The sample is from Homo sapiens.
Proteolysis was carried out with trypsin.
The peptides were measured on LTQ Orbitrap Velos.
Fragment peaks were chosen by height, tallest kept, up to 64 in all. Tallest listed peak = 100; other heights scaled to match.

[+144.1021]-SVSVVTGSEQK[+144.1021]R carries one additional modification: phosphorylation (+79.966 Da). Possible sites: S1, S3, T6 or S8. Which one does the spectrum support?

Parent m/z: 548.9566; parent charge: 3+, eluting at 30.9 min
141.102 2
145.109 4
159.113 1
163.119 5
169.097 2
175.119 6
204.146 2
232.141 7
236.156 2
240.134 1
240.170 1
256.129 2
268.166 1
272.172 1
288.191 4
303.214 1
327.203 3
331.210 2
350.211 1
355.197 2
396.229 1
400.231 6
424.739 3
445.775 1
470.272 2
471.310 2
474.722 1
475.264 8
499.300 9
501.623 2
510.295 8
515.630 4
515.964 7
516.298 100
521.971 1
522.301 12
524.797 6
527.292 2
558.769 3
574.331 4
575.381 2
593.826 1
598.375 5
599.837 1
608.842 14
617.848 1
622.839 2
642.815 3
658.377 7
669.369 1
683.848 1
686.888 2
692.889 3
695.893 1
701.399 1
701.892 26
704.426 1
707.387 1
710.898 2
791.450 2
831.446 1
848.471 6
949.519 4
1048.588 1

S3 is the site: [+144.1021]-SVS[+79.9663]VVTGSEQK[+144.1021]R. What is seen for b1 at 232.141 and b2 at 331.210 fits S3 and does not fit S1. S3 accounts for y7(2+) at 475.264, y8(2+) at 524.797 and y7 at 949.519, which T6 cannot do. The site that agrees with y7(2+) at 475.264, y8(2+) at 524.797 and y6 at 848.471 is S3 and not S8.

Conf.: 0.99
Annotated peaks: whole tag (145.109), y1 (175.119), a1 (204.146), b1 (232.141), y3(2+) (288.191), a2 (303.214), b2 (331.210), y5(2+) (396.229), b3-H3PO4 (400.231), y6(2+) (424.739), y7(2+) (475.264), b4-H3PO4 (499.300), prec-H3PO4(3+) (516.298), y8(2+) (524.797), y9(2+) (574.331), y10-H3PO4(2+) (608.842), y11-H3PO4(2+) (658.377), b11-H3PO4(2+) (686.888), y5 (791.450), y6-NH3 (831.446), y6 (848.471), y7 (949.519), y8 (1048.588)